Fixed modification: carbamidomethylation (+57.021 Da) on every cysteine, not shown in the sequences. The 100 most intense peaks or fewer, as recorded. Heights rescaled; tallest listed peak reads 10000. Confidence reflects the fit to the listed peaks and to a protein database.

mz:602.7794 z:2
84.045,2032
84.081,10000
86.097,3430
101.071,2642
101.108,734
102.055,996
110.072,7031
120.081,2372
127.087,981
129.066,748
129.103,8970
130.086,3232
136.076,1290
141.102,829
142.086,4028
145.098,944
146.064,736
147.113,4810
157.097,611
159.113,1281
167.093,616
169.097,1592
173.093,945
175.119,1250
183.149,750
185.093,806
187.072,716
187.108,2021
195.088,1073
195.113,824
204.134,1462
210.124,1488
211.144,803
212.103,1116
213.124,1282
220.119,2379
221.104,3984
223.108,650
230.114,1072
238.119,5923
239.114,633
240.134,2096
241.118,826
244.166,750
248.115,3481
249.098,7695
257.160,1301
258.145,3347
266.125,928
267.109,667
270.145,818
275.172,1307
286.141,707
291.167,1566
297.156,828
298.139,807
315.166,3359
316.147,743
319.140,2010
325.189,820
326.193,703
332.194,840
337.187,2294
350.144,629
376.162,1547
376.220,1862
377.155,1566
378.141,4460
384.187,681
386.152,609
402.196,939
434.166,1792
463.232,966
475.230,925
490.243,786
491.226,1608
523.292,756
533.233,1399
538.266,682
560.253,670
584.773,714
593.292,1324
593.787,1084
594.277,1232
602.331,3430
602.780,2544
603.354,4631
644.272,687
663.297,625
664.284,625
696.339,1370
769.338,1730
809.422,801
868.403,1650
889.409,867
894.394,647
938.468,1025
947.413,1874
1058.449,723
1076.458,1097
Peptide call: none found

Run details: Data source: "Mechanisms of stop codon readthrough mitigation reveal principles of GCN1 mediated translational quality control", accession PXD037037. The study covers Caenorhabditis elegans and Homo sapiens. The proteins were cleaved with trypsin. Fragmentation: HCD; instrument: Q Exactive HF.